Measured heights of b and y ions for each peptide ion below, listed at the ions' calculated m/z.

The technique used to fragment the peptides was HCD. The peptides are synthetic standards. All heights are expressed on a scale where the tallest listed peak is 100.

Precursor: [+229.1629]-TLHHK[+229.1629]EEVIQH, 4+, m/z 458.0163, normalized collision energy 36
156.0768	94	y1
284.1353	5	y2
331.2179	24	b1
359.2307	19	b5+++
359.7135	10	b4++
397.2194	2	y3
402.2449	27	b6+++
416.9015	10	y8+++
444.3019	46	b2
445.2591	100	b7+++
478.2820	52	b8+++
515.9766	10	b9+++
538.3425	3	b5++
556.3191	6	y7++
558.6628	4	b10+++
581.3608	52	b3
602.8638	3	b6++
624.8485	5	y8++
667.3851	22	b7++
716.9193	12	b8++
754.3730	5	y6
773.4613	4	b9++

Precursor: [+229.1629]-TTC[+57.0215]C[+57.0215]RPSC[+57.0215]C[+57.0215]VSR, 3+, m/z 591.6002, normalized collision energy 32
175.1190	36	y1
262.1510	5	y2
331.2179	6	b1
361.2194	4	y3
432.2656	11	b2
433.1864	25	y7++
454.7176	60	b5++
511.2369	4	y8++
521.2501	8	y4
546.7600	6	b7++
626.7753	23	b8++
671.2676	6	y10++
681.2807	8	y5
706.7906	46	b9++
721.7914	20	y11++
752.3268	9	b4
756.3249	43	b10++
768.3127	13	y6
799.8409	67	b11++
865.3655	100	y7

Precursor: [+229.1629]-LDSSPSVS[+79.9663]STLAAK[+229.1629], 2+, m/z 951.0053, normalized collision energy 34
343.2543	33	b1
376.2757	100	y1
447.3128	44	y2
458.2812	72	b2
518.3500	35	y3
545.3132	25	b3
631.4340	15	y4
632.3453	49	b4
729.3980	5	b5
816.4301	13	b6
819.5137	14	y6
915.4985	13	b7

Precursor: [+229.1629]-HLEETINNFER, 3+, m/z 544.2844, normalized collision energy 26
175.1190	7	y1
240.6602	4	b2++
304.1616	5	y2
305.1815	33	b3++
340.1616	4	y5++
367.2291	19	b1
369.7028	46	b4++
396.7036	6	y6++
420.2267	62	b5++
447.2274	3	y7++
451.2299	12	y3
476.7687	3	b6++
480.3132	14	b2
533.7902	8	b7++
565.2729	24	y4
590.8116	4	b8++
609.3558	16	b3
664.3458	1	b9++
679.3158	100	y5
738.3984	19	b4
792.3999	26	y6
839.4460	33	b5
893.4476	18	y7
952.5301	4	b6
1022.4902	13	y8
1151.5327	2	y9

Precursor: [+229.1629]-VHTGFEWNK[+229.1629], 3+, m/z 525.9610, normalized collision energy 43
233.6524	45	b2++
284.1762	35	b3++
312.6870	58	b4++
329.2386	79	b1
376.2757	77	y1
386.2212	10	b5++
450.7425	7	b6++
466.2975	68	b2
490.3187	100	y2
567.3452	15	b3
624.3667	43	b4
676.3979	42	y3
771.4351	14	b5
805.4406	8	y4
900.4777	11	b6
1009.5305	4	y6

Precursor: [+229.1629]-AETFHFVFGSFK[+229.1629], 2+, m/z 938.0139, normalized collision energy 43
301.2073	31	b1
376.2757	95	y1
430.2499	85	b2
523.3442	15	y2
531.2976	100	b3
610.3762	22	y3
667.3976	38	y4
678.3660	84	b4
814.4661	39	y5
815.4249	69	b5
913.5345	17	y6
962.4933	31	b6
1060.6029	21	y7
1061.5618	22	b7

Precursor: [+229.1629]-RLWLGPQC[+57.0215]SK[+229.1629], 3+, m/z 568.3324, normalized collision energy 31
193.6393	10	b1++
343.2210	12	b3++
376.2757	14	y1
386.2713	12	b1
399.7630	11	b4++
424.7285	44	y5++
428.2737	23	b5++
453.2393	15	y6++
463.3078	63	y2
476.8001	14	b6++
540.8294	33	b7++
623.3384	100	y3
751.3970	37	y4
798.5187	21	b4
848.4498	29	y5
855.5402	48	b5
905.4712	35	y6

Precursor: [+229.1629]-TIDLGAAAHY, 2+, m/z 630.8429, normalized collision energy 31
319.1401	48	y2
331.2179	3	b1
390.1772	8	y3
444.3019	3	b2
461.2143	4	y4
532.2514	1	y5
540.3060	20	b9++
559.3289	24	b3
589.2729	2	y6
672.4130	8	b4
702.3569	6	y7
729.4344	21	b5
800.4716	38	b6
871.5087	61	b7
930.4680	1	y9
942.5458	100	b8

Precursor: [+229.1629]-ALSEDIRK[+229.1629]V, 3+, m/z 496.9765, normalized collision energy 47
118.0863	2	y1
301.2073	100	b1
316.2263	7	y3++
372.7683	99	y4++
414.2914	51	b2
430.2818	3	y5++
475.3441	55	y2
501.3234	35	b3
507.7927	2	b7++
538.3191	1	y7++
594.8611	2	y8++
630.3660	22	b4
744.5293	3	y4
745.3929	52	b5
858.4770	3	b6
1075.6309	2	y7

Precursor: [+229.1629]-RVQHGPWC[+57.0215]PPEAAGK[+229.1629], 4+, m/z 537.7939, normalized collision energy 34
252.6708	6	y3++
288.1894	1	y4++
364.2084	9	b7+++
375.7322	5	b4++
376.2757	14	y1
386.2713	1	b1
401.2370	15	y6++
404.2430	16	b5++
417.5520	36	b8+++
433.2972	100	y2
449.7634	82	y7++
449.9029	6	b9+++
452.7693	10	b6++
482.2538	1	b10+++
504.3343	59	y3
525.2680	4	b11+++
545.8090	53	b7++
548.9471	1	b12+++
575.3714	57	y4
613.3983	1	b3
625.8243	86	b8++
674.3507	3	b9++
704.4140	13	y5
750.4572	3	b4
787.3984	13	b11++
801.4668	16	y6
807.4787	2	b5
822.9169	4	b12++
898.5195	3	y7